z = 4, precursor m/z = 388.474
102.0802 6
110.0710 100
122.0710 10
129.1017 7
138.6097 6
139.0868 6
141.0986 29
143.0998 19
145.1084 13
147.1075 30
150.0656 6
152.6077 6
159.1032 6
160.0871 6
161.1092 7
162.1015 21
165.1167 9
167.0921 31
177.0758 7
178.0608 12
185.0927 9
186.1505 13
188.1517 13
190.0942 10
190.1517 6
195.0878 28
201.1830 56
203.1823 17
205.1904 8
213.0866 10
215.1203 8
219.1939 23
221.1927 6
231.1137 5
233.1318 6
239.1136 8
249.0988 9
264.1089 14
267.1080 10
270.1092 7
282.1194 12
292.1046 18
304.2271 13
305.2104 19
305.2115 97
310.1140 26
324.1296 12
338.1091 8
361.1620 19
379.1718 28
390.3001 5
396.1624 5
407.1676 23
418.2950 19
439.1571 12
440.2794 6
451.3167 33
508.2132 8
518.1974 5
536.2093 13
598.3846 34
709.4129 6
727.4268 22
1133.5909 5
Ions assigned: 110.0710 -> immonium H, 270.1092 -> internal-PDG, 305.2115 -> cleaved tag, 310.1140 -> internal-DGH, 324.1296 -> internal-GHE, 390.3001 -> a1, 407.1676 -> internal-PDGH, 418.2950 -> b1, 439.1571 -> internal-DGHE, 451.3167 -> y1, 536.2093 -> internal-PDGHE, 598.3846 -> y2, 709.4129 -> y3-H2O, 727.4268 -> y3, 1133.5909 -> y7
Interpretation: (itraq8)-LPDGHEFK(itraq8)
Est. probability: 99%
Lower-ranked matches: none
Modifications: an iTRAQ 8-plex tag on the N-terminus and an iTRAQ 8-plex tag on K8
Calculated mass: 1549.8714 Da
Share of listed intensity explained: 40%
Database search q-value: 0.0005
Source protein: Galectin-1 (Lgals1, P16045)
Organism: Mus musculus
Observed mass: 1549.867 Da
Order not shown by the fragments: P2-H5

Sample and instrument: The sample material stems from Mus musculus. The protease here was trypsin. Spectrometer: TripleTOF 5600.